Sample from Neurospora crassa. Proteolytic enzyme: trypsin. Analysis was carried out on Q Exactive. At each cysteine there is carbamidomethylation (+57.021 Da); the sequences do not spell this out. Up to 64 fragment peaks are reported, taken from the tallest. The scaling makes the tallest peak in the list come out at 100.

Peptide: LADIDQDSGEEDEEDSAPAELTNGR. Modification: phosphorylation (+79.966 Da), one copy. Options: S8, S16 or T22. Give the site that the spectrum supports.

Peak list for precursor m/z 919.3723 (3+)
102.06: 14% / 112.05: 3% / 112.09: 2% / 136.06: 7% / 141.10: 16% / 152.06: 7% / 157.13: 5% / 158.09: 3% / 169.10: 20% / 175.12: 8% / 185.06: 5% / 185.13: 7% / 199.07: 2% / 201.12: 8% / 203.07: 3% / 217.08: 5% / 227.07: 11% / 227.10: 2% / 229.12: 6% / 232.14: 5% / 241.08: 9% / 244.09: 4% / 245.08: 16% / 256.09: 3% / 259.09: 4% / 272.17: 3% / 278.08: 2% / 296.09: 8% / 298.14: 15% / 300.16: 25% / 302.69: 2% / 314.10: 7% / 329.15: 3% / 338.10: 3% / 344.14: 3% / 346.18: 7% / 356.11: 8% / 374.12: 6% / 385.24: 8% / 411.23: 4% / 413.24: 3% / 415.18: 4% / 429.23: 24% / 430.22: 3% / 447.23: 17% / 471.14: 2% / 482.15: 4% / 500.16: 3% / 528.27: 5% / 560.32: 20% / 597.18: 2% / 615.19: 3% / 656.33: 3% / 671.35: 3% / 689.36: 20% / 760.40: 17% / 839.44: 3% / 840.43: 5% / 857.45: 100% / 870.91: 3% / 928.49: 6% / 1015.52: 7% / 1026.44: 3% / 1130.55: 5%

Position of the modification: S8. Written out: LADIDQDS(ph)GEEDEEDSAPAELTNGR. The ion evidence from y10 at 1015.52 and y11 at 1130.55 matches a modified S8 and not a modification on S16. The assignment to S8 agrees with y5 at 560.32, y6 at 689.36 and y8 at 857.45, while the assignment to T22 does not.

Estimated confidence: confident
Marked peaks: 175.12 (y1), 232.14 (y2), 346.18 (y3), 447.23 (y4), 560.32 (y5), 689.36 (y6), 760.40 (y7), 857.45 (y8), 429.23 (y8++), 928.49 (y9), 1015.52 (y10), 1130.55 (y11), 185.13 (b2), 300.16 (b3), 413.24 (b4), 528.27 (b5), 656.33 (b6), 158.09 (y1-NH3), 329.15 (y3-NH3), 671.35 (y6-H2O), 839.44 (y8-H2O), 840.43 (y8-NH3), 1026.44 (b10-H3PO4), 157.13 (a2), 385.24 (a4), 141.10 (int(AP-CO)), 169.10 (int(AP)), 185.06 (int(DS-H2O)), 201.12 (int(DI-CO)), 203.07 (int(DS)), 217.08 (int(ED-CO)), 227.07 (int(ED-H2O)), 229.12 (int(DI)), 241.08 (int(EE-H2O)), 244.09 (int(DQ)), 245.08 (int(ED)), 259.09 (int(EE)), 298.14 (int(PAE)), 344.14 (int(DID)), 356.11 (int(EED-H2O)), 374.12 (int(EED)), 411.23 (int(PAEL)), 415.18 (int(ADID)), 102.06 (imm. E), 112.09 (imm. R-NH3)